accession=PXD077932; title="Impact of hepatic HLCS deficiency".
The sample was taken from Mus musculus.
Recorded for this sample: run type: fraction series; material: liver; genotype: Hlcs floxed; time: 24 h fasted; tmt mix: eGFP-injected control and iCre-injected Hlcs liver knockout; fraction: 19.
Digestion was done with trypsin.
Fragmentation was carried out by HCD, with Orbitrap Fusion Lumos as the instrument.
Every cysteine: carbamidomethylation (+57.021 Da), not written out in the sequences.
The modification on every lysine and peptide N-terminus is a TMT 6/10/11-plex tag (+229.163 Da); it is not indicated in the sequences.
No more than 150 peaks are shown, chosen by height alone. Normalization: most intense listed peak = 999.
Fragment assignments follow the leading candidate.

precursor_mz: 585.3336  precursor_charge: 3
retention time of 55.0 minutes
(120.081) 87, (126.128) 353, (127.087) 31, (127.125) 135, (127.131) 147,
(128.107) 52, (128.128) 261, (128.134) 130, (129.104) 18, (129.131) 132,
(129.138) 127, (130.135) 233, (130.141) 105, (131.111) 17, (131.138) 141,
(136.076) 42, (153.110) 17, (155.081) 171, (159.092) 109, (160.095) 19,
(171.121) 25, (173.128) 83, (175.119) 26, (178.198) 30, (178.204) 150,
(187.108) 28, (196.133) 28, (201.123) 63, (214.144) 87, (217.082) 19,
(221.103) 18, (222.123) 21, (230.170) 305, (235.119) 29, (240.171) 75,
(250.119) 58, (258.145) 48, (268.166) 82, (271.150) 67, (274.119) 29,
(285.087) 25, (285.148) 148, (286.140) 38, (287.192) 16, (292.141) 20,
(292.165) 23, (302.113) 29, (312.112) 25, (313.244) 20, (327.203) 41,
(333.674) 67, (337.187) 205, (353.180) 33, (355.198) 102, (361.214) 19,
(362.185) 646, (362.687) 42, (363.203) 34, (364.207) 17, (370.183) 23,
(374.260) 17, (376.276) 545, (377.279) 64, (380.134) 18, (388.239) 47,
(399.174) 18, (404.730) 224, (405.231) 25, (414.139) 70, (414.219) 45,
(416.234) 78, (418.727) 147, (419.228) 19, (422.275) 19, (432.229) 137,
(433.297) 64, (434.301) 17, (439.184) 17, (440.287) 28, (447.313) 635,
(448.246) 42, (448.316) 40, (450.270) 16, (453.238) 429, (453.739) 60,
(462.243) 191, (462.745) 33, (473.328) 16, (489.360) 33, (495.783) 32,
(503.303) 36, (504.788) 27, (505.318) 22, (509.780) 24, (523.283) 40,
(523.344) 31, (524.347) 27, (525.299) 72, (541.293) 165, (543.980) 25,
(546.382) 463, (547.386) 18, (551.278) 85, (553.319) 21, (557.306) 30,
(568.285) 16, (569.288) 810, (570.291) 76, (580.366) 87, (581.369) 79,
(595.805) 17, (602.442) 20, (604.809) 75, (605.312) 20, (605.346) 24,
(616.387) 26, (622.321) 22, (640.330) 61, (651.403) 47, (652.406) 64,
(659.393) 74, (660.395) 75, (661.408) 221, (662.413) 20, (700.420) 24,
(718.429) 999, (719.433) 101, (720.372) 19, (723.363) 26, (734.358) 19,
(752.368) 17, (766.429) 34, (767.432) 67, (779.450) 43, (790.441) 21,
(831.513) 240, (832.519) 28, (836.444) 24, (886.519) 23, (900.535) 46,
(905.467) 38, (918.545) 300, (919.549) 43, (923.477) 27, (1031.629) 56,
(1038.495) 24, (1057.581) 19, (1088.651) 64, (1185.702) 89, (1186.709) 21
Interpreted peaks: 376.28 -> y(1) +K | 447.31 -> y(2) +A | 546.38 -> y(3) +V | 661.41 -> y(4) +D | 718.43 -> y(5) +G | 831.51 -> y(6) +I | 918.55 -> y(7) +S | 1031.63 -> y(8) +L | 1088.65 -> y(9) +G | 1185.70 -> y(10) +P | 287.19 -> b(1) +G | 416.23 -> b(2) +E | 569.29 -> b(3) +H(ox) | 285.15 -> b(3) 2+ | 333.67 -> b(4) 2+ +P | 723.36 -> b(5) +G | 362.19 -> b(5) 2+ | 836.44 -> b(6) +L | 418.73 -> b(6) 2+ | 923.48 -> b(7) +S | 462.24 -> b(7) 2+ | 604.81 -> b(10) 2+ +IGD | 700.42 -> y(5)-H2O | 900.54 -> y(7)-H2O | 551.28 -> b(3)-H2O | 353.18 -> b(5)-H2O 2+ | 905.47 -> b(7)-H2O | 453.24 -> b(7)-H2O 2+ | 509.78 -> b(8)-H2O 2+ | 595.81 -> b(10)-H2O 2+ | 388.24 -> a(2) | 541.29 -> a(3) | 127.09 -> PG-CO internal | 155.08 -> PG internal | 173.13 -> LS-CO internal | 201.12 -> LS internal | 258.15 -> GLS internal | 268.17 -> PGL internal | 286.14 -> IGD internal | 355.20 -> PGLS internal | 230.17 -> whole tag | 126.13 -> reporter | 127.13 -> reporter | 127.13 -> reporter | 128.13 -> reporter | 128.13 -> reporter | 129.13 -> reporter | 129.14 -> reporter | 130.14 -> reporter | 130.14 -> reporter | 131.14 -> reporter | 362.69 -> b(5) 2+ isotope | 377.28 -> y(1) isotope | 419.23 -> b(6) 2+ isotope | 448.32 -> y(2) isotope | 453.74 -> b(7)-H2O 2+ isotope | 462.75 -> b(7) 2+ isotope | 547.39 -> y(3) isotope | 570.29 -> b(3) isotope | 605.31 -> b(10) 2+ isotope | 662.41 -> y(4) isotope | 719.43 -> y(5) isotope | 832.52 -> y(6) isotope | 919.55 -> y(7) isotope | 1186.71 -> y(10) isotope
Call: GEH(ox)PGLSIGDVAK
Probability: 0.60
Other contenders: other (0.40)
Measured neutral mass: 1752.979 Da